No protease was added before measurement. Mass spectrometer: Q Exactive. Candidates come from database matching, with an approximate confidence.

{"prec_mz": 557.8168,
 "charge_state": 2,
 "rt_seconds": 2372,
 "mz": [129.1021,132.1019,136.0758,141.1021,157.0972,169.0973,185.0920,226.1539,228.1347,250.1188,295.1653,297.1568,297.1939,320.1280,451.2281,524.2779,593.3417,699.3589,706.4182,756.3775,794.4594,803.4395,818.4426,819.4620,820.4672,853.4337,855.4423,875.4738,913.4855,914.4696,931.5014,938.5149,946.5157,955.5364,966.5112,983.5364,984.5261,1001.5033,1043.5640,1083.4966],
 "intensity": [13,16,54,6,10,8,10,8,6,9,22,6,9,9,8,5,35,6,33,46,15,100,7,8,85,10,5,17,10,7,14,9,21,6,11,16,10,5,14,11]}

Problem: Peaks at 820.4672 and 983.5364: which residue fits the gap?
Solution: gap=163.0692; residue=tyrosine (Y); residue mass=163.0633

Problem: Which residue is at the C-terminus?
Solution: L/I (leucine or isoleucine).

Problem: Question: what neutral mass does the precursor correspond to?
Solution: 1113.619 Da, i.e. (m/z − 1.00728) × 2.

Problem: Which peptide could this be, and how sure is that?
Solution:
1) KPAPAQLNYL [0.99]

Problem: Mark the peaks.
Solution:
132.1019,y_1
136.0758,Y immonium
141.1021,int. PA-CO
169.0973,int. PA
226.1539,b_2
228.1347,int. LN
295.1653,y_2
297.1568,int. PAQ
297.1939,b_3
593.3417,b_6
706.4182,b_7
803.4395,b_8-NH3
818.4426,y_7
820.4672,b_8
955.5364,a_9
966.5112,b_9-NH3
983.5364,b_9

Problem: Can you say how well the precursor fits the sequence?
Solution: A theoretical m/z of 557.8164 puts the error at +0.7 ppm.